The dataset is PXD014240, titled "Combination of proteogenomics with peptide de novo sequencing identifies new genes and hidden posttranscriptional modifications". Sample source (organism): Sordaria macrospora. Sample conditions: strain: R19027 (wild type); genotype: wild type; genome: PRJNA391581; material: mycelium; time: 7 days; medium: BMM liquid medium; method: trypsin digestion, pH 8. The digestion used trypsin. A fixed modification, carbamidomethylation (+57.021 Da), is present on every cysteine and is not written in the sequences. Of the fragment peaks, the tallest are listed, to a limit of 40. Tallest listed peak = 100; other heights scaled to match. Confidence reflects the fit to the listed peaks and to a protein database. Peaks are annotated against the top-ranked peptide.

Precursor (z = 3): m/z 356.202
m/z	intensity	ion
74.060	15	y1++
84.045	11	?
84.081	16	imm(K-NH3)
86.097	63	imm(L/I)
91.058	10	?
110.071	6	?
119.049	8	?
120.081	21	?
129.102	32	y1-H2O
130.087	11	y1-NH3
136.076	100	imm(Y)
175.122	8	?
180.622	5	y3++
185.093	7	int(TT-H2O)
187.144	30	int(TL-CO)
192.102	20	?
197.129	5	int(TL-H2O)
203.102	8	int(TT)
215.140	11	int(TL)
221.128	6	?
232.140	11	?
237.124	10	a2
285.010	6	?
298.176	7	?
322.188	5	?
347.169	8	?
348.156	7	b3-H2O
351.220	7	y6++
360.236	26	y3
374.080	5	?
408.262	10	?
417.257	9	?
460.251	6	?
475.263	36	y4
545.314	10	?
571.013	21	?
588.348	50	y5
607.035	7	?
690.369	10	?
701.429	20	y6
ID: YTTLLDGRK (secure, 99%)
Chemical formula: C47H79N13O15
Explained intensity: 69%
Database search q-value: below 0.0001
Source protein: Sugar phosphate transporter domain-containing protein (SMACR_02508, A0A8S8ZQ41)
Location: 89-97
Protein's organism: Sordaria macrospora